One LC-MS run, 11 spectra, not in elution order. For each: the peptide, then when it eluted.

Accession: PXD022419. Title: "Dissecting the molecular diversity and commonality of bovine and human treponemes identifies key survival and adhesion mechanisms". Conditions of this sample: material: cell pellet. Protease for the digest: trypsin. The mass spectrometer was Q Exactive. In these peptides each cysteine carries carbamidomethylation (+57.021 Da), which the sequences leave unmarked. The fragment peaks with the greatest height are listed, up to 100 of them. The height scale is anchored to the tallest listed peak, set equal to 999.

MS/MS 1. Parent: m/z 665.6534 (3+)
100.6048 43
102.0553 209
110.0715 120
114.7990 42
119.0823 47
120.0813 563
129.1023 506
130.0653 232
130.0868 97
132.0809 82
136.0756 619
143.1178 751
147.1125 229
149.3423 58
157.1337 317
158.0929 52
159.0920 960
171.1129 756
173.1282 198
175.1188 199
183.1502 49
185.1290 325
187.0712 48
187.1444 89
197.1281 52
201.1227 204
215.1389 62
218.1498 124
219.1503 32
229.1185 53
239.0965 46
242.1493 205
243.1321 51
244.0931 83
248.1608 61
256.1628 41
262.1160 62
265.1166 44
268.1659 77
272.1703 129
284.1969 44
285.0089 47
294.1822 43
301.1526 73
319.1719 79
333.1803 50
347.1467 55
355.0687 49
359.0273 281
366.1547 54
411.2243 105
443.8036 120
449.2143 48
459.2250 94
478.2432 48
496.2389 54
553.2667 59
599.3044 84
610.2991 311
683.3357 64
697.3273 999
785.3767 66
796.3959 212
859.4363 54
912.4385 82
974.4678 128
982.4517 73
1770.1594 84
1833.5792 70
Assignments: y1 175.1188, y3 319.1719, y5 553.2667, y6 610.2991, y7 697.3273, y8 796.3959, b2 185.1290, b3 284.1969, b8 785.3767, y1-NH3 158.0929, y4-NH3 449.2143, a2 157.1337, int. DGA 244.0931, imm E 102.0553, imm F 120.0813, imm W 159.0920
First choice: ALVEEDGAVEWVSGSFGSR, 99%
Elution time: 65.3 minutes

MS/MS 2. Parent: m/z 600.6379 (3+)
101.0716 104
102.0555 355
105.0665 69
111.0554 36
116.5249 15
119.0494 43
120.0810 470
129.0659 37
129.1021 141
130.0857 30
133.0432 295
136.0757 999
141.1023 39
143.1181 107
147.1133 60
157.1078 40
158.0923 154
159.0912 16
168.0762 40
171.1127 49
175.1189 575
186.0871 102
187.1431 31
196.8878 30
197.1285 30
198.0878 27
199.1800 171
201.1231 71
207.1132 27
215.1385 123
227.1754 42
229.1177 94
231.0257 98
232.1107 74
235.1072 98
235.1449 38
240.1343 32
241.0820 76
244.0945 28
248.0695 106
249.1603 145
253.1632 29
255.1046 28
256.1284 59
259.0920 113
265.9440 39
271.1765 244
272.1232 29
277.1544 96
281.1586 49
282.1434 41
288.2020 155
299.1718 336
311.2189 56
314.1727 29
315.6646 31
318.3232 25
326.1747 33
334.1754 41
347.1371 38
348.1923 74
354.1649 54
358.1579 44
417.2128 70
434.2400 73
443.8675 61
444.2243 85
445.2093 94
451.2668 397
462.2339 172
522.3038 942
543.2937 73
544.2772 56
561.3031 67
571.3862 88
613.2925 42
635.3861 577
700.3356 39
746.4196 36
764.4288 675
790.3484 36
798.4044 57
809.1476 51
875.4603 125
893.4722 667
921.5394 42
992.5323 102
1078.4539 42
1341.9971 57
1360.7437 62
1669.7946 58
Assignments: y1 175.1189, y2 288.2020, y3 451.2668, y4 522.3038, y5 635.3861, y6 764.4288, y7 893.4722, y8 992.5323, b2 186.0871, b3 299.1718, b4 462.2339, b5 561.3031, y1-H2O 157.1078, y3-NH3 434.2400, y6-H2O 746.4196, y7-H2O 875.4603, b2-H2O 168.0762, b3-H2O 281.1586, b3-NH3 282.1434, b4-H2O 444.2243, b4-NH3 445.2093, b5-H2O 543.2937, b5-NH3 544.2772, b7-H2O 790.3484, a1 101.0716, a2 158.0923, a3 271.1765, int. GL-CO 143.1181, int. GL 171.1127, int. VE-CO 201.1231, int. AY-CO 207.1132, int. VE 229.1177, int. AY 235.1072, int. EE-H2O 241.0820, int. SC 248.0695, int. LY-CO 249.1603, int. EE 259.0920, int. LY 277.1544, int. EIA 314.1727, int. GLY 334.1754, int. VSC 347.1371, int. IAY 348.1923, int. VEE 358.1579, imm E 102.0555, imm C(cam) 133.0432, imm Y 136.0757
First choice: QGLYVSCVEEIAYLR, 99%
Elution time: 66.6 minutes

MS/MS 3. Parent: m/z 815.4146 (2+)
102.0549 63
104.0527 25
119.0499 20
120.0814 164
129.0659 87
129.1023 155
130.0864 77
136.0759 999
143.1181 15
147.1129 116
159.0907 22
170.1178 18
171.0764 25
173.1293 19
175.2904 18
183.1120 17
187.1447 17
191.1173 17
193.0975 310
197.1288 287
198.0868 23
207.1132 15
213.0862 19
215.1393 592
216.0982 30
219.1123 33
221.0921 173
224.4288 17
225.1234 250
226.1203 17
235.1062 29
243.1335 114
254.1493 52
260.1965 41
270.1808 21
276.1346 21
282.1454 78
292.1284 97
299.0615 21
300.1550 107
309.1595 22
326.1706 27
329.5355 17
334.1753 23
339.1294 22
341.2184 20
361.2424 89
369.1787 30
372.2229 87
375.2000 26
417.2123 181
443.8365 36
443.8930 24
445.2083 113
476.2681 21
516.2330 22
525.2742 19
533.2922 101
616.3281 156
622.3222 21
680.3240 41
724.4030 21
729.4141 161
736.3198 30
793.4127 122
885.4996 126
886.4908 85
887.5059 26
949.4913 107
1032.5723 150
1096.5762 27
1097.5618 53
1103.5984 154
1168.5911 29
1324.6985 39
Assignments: y1 147.1129, y2 260.1965, y3 361.2424, y4 476.2681, y5 533.2922, y6 680.3240, y7 793.4127, y9 949.4913, y10 1096.5762, b2 243.1335, b3 300.1550, y1-H2O 129.1023, y1-NH3 130.0864, y6-CH4SO 616.3281, y7-CH4SO 729.4141, y9-CH4SO 885.4996, y10-CH4SO 1032.5723, b2-H2O 225.1234, b3-H2O 282.1454, b4-H2O 445.2083, a1 102.0549, a2 215.1393, int. AF-CO 191.1173, int. GY-CO 193.0975, int. YA-CO 207.1132, int. AF 219.1123, int. GY 221.0921, int. YA 235.1062, int. GVL 270.1808, int. AFG 276.1346, int. GYA 292.1284, int. IGY 334.1753, int. AFGV 375.2000, imm M 104.0527, imm F 120.0814, imm Y 136.0759
First choice: EIGYAFGVLM[Oxidation]GDTLK, 99%
Elution time: 65.3 minutes

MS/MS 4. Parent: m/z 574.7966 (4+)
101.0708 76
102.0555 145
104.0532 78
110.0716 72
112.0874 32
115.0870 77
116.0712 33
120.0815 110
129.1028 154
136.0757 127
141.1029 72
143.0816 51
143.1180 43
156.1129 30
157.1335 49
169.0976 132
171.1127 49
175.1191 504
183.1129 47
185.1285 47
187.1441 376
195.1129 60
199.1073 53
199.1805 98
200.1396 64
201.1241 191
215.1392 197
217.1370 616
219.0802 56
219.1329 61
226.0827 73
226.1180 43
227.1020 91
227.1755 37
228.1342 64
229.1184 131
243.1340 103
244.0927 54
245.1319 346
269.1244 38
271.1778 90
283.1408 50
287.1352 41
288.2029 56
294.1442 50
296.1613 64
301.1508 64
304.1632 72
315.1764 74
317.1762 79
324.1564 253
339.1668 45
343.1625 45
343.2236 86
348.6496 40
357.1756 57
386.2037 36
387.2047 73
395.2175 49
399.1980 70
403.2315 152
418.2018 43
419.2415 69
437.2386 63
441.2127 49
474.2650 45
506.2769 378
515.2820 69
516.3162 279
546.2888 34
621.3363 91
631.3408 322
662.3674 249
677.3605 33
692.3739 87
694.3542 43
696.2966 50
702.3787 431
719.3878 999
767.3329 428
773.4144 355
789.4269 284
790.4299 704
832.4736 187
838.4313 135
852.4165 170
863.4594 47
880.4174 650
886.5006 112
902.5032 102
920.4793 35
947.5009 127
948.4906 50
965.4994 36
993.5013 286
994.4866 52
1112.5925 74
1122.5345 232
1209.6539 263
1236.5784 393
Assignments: y1 175.1191, y2 288.2029, y3 419.2415, y4 506.2769, y6 662.3674, y7 719.3878, y8 832.4736, y9 947.5009, b6 696.2966, b6++ 348.6496, b7 767.3329, b8 880.4174, b8+++ 294.1442, b9 993.5013, b10 1122.5345, b11 1236.5784, y2-NH3 271.1778, y4-NH3++ 245.1319, b2-H2O 226.1180, b2-NH3 227.1020, a8 852.4165, int. IGG 228.1342, int. GGVS 301.1508, int. IEN-H2O 339.1668, int. NID 343.1625, int. IEN 357.1756, imm E 102.0555, imm M 104.0532, imm H 110.0716, imm R-NH3 112.0874
First choice: DKEDHAAIIENIDIGGVSMIR, 98%
Likely co-fragmented peptide: TLAQTPPELAADIVER, 3+, precursor 575.31. Ions: b2 215.1392, y2 304.1632, y3 403.2315, b5 515.2820, y4 516.3162, y5 631.3408, y6 702.3787, y7 773.4144, b8 838.4313, y8 886.5006, y10 1112.5925, y11 1209.6539
Elution time: 60.1 minutes

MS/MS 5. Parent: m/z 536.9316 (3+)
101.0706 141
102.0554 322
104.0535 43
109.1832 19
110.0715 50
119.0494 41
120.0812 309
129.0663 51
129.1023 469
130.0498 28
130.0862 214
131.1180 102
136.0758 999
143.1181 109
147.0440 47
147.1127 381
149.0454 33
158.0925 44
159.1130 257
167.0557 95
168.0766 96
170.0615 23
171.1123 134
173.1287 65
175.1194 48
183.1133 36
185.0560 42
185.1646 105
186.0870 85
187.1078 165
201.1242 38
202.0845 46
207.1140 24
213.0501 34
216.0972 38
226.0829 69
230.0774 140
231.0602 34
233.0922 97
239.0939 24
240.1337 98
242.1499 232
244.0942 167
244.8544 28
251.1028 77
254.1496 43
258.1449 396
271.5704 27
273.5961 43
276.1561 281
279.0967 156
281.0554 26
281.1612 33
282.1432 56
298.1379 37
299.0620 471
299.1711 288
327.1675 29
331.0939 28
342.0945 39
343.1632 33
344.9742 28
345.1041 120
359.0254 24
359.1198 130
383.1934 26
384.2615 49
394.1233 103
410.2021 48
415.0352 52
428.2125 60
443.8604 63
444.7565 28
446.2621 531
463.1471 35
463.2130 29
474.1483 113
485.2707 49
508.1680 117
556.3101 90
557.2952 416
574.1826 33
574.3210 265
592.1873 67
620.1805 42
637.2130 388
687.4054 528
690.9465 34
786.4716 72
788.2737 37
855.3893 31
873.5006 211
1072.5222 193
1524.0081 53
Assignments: y1 147.1127, y2 276.1561, y4 446.2621, y5 574.3210, y6 687.4054, y7 786.4716, y8 873.5006, b2 279.0967, b3 394.1233, b4 508.1680, b5 637.2130, y1-H2O 129.1023, y1-NH3 130.0862, y2-H2O 258.1449, y5-H2O 556.3101, y5-NH3 557.2952, b5-NH3 620.1805, a2 251.1028, int. GI-CO 143.1181, int. QG-CO 158.0925, int. VS-CO 159.1130, int. GI 171.1123, int. QG 186.0870, int. VS 187.1078, int. DN-CO 202.0845, int. NE-CO 216.0972, int. NE-H2O 226.0829, int. DN 230.0774, int. DD 231.0602, int. IQ 242.1499, int. NE 244.0942, int. IQG 299.1711, int. NEV 343.1632, int. DDN 345.1041, int. DNE 359.1198, int. QGIE 428.2125, int. DDNE 474.1483, imm Q 101.0706, imm E 102.0554, imm Y 136.0758
First choice: YDDNEVSVIQGIEK, 99%
Elution time: 52.1 minutes

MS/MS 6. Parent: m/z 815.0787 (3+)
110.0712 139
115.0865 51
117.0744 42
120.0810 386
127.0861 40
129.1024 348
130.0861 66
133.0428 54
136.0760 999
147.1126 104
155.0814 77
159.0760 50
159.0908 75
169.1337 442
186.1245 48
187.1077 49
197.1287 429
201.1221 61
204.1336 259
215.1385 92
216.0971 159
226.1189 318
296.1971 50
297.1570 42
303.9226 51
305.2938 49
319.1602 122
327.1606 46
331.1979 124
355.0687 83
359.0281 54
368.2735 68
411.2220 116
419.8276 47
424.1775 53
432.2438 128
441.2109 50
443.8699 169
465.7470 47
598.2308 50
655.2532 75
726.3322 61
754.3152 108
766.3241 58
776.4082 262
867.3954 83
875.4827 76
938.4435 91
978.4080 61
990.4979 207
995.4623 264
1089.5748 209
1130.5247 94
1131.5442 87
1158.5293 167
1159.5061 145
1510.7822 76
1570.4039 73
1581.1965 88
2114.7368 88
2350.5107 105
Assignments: y1 147.1126, y2 204.1336, y3 319.1602, y4 432.2438, y8 776.4082, y9 875.4827, y10 990.4979, y11 1089.5748, b5 598.2308, b6 655.2532, b7 754.3152, b8 867.3954, b9 938.4435, b10 995.4623, b11 1158.5293, y1-H2O 129.1024, y1-NH3 130.0861, y2-H2O 186.1245, y2-NH3 187.1077, a11 1130.5247, int. PV-CO 169.1337, int. PV 197.1287, int. TV 201.1221, int. PVV 296.1971, int. PVVD 411.2220, imm H 110.0712, imm Y 136.0760
First choice: EAMEHGVLAGYPVVDVGSTVLDGK, 99%
Elution time: 63.3 minutes

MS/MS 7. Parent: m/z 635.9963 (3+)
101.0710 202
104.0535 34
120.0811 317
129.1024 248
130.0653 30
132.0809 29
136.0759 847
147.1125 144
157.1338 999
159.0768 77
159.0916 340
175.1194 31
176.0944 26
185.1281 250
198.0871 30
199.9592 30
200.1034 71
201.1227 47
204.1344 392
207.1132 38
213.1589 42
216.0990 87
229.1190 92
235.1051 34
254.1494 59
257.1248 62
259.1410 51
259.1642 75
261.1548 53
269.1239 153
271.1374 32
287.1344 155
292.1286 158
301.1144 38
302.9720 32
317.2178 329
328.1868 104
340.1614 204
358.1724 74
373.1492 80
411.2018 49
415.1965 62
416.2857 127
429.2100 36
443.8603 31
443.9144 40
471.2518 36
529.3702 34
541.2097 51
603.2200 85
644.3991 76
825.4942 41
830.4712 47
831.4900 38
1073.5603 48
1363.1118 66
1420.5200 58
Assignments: y1 147.1125, y2 204.1344, y3 317.2178, y4 416.2857, y5 529.3702, y6 644.3991, y7 830.4712, y10 1073.5603, b2 185.1281, b6 471.2518, y1-H2O 129.1024, b3-H2O 254.1494, a2 157.1338, int. SA 159.0768, int. SAG-H2O 198.0871, int. AGA 200.1034, int. IS 201.1227, int. AY-CO 207.1132, int. LV 213.1589, int. SAG 216.0990, int. DL 229.1190, int. AY 235.1051, int. AGAA 271.1374, int. SAGA 287.1344, int. YQ 292.1286, int. QGD 301.1144, int. DLV 328.1868, int. DAW 373.1492, int. WDL 415.1965, imm Q 101.0710, imm Y 136.0759, imm W 159.0916
First choice: AISAGAAYQGDAWDLVIGK, 99%
Elution time: 66.7 minutes

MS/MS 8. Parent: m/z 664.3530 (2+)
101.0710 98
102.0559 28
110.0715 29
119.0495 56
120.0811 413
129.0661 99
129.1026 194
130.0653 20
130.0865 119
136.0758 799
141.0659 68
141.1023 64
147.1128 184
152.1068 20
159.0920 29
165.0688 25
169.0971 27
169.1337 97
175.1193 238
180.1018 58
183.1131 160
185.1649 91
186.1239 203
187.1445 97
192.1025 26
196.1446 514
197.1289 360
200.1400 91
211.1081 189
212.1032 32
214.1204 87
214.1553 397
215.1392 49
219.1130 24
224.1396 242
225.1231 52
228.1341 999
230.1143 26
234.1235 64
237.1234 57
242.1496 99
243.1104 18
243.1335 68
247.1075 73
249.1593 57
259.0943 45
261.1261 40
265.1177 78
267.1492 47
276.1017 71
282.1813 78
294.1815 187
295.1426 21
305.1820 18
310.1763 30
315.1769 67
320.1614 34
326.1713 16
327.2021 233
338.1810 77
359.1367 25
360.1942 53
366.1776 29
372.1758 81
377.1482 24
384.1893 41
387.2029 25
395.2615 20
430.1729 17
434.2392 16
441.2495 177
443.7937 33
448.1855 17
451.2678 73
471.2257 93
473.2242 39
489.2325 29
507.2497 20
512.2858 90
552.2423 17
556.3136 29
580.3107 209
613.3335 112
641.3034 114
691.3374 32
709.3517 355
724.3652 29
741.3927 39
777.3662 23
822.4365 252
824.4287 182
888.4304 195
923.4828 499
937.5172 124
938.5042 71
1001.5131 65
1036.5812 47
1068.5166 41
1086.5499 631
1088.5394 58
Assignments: y1 175.1193, y2 338.1810, y3 451.2678, y4 580.3107, y5 709.3517, y6 822.4365, y7 923.4828, y8 1086.5499, b2 242.1496, y3-NH3 434.2392, y5-H2O 691.3374, b2-H2O 224.1396, b2-NH3 225.1231, b3-H2O 387.2029, b4-NH3 489.2325, a1 101.0710, a2 214.1553, int. LEE 372.1758, int. TLEE 473.2242, imm E 102.0559, imm Y 136.0758
First choice: QLYTLEEIYR, 90%
Likely co-fragmented peptide: INVIM[Oxidation]QTAFFK, 2+, precursor 664.36. Ions: y1 147.1128, b2 228.1341, y2 294.1815, b3 327.2021, y3 441.2495, y4 512.2858, y5 613.3335, y6 741.3927, y7 888.4304, y8 1001.5131
Elution time: 56.8 minutes

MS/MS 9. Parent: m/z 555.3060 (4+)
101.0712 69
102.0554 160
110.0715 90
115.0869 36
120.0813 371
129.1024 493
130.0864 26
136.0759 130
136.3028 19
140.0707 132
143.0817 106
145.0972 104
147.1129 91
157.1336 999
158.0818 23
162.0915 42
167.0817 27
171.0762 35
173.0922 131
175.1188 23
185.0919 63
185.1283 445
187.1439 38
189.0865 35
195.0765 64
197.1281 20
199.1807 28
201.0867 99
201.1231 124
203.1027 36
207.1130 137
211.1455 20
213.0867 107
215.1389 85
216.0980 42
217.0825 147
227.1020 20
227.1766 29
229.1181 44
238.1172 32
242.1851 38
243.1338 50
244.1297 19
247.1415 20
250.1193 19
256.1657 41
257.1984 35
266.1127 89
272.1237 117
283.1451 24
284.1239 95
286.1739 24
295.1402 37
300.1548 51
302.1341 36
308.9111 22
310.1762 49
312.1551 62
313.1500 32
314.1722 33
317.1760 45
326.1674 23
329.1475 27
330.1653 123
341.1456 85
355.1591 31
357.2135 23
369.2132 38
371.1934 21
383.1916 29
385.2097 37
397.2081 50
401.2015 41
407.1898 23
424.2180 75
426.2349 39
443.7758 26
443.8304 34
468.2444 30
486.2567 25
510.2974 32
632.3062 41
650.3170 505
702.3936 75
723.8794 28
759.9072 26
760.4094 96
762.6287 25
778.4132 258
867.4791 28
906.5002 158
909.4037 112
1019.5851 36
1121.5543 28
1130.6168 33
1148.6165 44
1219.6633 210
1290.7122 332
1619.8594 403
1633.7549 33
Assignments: y1 147.1129, y2 310.1762, y3 424.2180, y5 650.3170, y6 778.4132, y7 906.5002, y8 1019.5851, y8++ 510.2974, y9 1148.6165, y10 1219.6633, y11 1290.7122, y12++ 702.3936, y13++ 759.9072, y14 1619.8594, b2 185.1283, b3 314.1722, b5 486.2567, y1-H2O 129.1024, y1-NH3 130.0864, y3-NH3 407.1898, y5-H2O 632.3062, y6-H2O 760.4094, y9-H2O 1130.6168, b4-H2O 397.2081, b5-H2O 468.2444, a2 157.1336, a3 286.1739, int. AA-CO 115.0869, int. AA 143.0817, int. TA-CO 145.0972, int. TA 173.0922, int. IT-CO 187.1439, int. TD-CO 189.0865, int. IT-H2O 197.1281, int. AE 201.0867, int. DL-CO 201.1231, int. IT 215.1389, int. TD 217.0825, int. PE 227.1020, int. DL 229.1181, int. LK 242.1851, int. LE 243.1338, int. LAA 256.1657, int. KK 257.1984, int. AAE 272.1237, int. ETA-H2O 284.1239, int. DLA 300.1548, int. ETA 302.1341, int. ITD-H2O 312.1551, int. ITD 330.1653, int. PEN 341.1456, int. DLAA 371.1934, int. LAAE 385.2097, int. AITD 401.2015, imm E 102.0554, imm Y 136.0759
First choice: ALETAITDLAAELKKPENYK, 99%
Elution time: 60.1 minutes

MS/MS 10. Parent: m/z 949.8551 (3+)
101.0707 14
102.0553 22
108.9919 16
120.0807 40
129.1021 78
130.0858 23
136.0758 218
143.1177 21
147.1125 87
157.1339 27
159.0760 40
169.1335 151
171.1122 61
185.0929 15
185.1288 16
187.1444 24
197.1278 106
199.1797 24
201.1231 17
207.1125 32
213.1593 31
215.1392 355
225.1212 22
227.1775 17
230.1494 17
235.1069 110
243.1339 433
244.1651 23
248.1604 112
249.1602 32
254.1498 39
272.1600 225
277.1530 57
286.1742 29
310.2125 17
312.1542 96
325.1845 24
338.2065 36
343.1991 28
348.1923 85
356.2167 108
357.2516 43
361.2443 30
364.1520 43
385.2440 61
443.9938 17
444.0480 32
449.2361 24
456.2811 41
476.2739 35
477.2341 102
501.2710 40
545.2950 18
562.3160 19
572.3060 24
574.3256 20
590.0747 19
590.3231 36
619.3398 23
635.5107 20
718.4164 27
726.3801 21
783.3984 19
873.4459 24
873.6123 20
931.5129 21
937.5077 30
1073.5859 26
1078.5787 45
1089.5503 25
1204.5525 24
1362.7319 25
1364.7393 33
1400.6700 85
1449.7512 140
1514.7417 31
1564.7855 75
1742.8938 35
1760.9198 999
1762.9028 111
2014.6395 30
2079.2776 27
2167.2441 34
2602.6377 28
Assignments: y1 147.1125, y2 248.1604, y3 361.2443, y4 476.2739, y8 931.5129, y9 1078.5787, y12 1362.7319, y13 1449.7512, y14 1564.7855, y16 1760.9198, y17++ 937.5077, b2 243.1339, b3 356.2167, b5 590.3231, y1-H2O 129.1021, y1-NH3 130.0858, y2-H2O 230.1494, y16-H2O 1742.8938, b2-H2O 225.1212, b3-H2O 338.2065, b4-H2O 501.2710, b5-H2O 572.3060, a1 102.0553, a2 215.1392, int. GL-CO 143.1177, int. AI-CO 157.1339, int. TG 159.0760, int. PV-CO 169.1335, int. GL 171.1122, int. AI 185.1288, int. PV 197.1278, int. LI-CO 199.1797, int. YA-CO 207.1125, int. LI 227.1775, int. YA 235.1069, int. IY-CO 249.1602, int. ITG-H2O 254.1498, int. ITG 272.1600, int. IY 277.1530, int. AIT 286.1742, int. LPV 310.2125, int. PVD 312.1542, int. AITG 343.1991, int. IYA 348.1923, int. ITGL 385.2440, int. YAIT 449.2361, imm F 120.0807, imm Y 136.0758
First choice: ELIYAITGLLPVDSGNIFLRGEDITK, 99%
Elution time: 81.5 minutes

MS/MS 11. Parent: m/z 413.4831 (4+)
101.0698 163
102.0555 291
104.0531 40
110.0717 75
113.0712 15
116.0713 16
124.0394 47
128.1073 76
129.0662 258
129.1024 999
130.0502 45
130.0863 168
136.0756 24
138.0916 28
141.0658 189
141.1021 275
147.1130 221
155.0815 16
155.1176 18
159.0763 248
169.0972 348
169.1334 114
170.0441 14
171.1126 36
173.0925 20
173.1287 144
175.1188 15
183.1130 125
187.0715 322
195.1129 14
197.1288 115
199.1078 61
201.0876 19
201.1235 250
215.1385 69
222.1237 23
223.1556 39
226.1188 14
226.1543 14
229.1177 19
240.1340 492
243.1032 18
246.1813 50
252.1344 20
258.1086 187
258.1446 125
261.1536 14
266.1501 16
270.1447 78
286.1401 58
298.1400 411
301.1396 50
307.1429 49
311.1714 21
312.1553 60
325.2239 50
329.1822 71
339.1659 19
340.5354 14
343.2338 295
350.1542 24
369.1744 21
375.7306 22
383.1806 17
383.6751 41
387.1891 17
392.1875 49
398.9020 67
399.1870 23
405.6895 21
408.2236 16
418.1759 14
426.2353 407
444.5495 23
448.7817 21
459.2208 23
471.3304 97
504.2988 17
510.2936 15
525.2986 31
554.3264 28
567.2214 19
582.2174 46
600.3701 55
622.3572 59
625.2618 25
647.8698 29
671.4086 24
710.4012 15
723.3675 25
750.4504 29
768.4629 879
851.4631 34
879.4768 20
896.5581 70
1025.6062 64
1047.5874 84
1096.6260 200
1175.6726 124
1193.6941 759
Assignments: y1 147.1130, y2 246.1813, y3 343.2338, y4 471.3304, y5 600.3701, y6 671.4086, y7 768.4629, y8 896.5581, y8++ 448.7817, y9 1025.6062, y10 1096.6260, y11 1193.6941, y12++ 647.8698, b2 129.0662, b3 258.1086, y1-H2O 129.1024, y1-NH3 130.0863, y3-H2O 325.2239, y7-H2O 750.4504, y7-H2O++ 375.7306, y9-H2O++ 504.2988, y11-H2O 1175.6726, b4-H2O 339.1659, a2 101.0698, int. TPA-H2O 252.1344, int. TPA 270.1447, int. GEV 286.1401, int. PAE 298.1400, int. AEK-H2O 311.1714, int. AEK 329.1822, int. GEVT 387.1891, int. TPAE 399.1870, int. PAEK 426.2353, int. PAEKPV 622.3572, imm E 102.0555
First choice: AGEVTPAEKPAEKPVK, 99%
Elution time: 20.1 minutes